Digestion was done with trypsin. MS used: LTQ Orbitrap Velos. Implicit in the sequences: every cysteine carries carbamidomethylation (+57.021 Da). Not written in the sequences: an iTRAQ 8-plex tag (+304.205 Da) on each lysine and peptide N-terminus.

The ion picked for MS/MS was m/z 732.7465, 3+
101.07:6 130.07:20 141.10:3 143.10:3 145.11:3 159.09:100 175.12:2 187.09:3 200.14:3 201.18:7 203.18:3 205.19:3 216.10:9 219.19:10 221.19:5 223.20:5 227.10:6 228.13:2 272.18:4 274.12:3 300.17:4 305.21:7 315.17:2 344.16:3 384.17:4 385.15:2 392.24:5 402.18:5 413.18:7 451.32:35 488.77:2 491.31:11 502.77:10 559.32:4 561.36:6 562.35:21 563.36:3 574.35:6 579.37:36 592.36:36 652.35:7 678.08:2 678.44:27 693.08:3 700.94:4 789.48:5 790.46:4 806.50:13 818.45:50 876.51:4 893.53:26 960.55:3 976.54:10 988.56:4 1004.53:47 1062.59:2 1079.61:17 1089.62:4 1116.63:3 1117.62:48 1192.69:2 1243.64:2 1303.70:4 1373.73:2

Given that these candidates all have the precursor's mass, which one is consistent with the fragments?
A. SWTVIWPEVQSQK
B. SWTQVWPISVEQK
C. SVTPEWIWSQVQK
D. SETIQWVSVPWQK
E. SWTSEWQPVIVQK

The answer is C, SVTPEWIWSQVQK.

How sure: very strong, 99%
Annotation:
101.07	Q immonium
159.09	W immonium
200.14	internal QV-CO
216.10	internal SQ
227.10	internal PE
228.13	internal QV
272.18	internal WI-CO
274.12	internal WS
300.17	internal WI
305.21	cleaved tag
315.17	internal SQV
384.17	internal WSQ-H2O
392.24	b1
402.18	internal WSQ
413.18	internal PEW
451.32	y1
491.31	b2
561.36	y2-H2O
562.35	y2-NH3
574.35	b3-H2O
579.37	y2
592.36	b3
678.44	y3
789.48	y4-NH3
790.46	a5
806.50	y4
818.45	b5
876.51	y5-NH3
893.53	y5
976.54	a6
1004.53	b6
1062.59	y6-NH3
1079.61	y6
1089.62	a7
1117.62	b7
1192.69	y7
1303.70	b8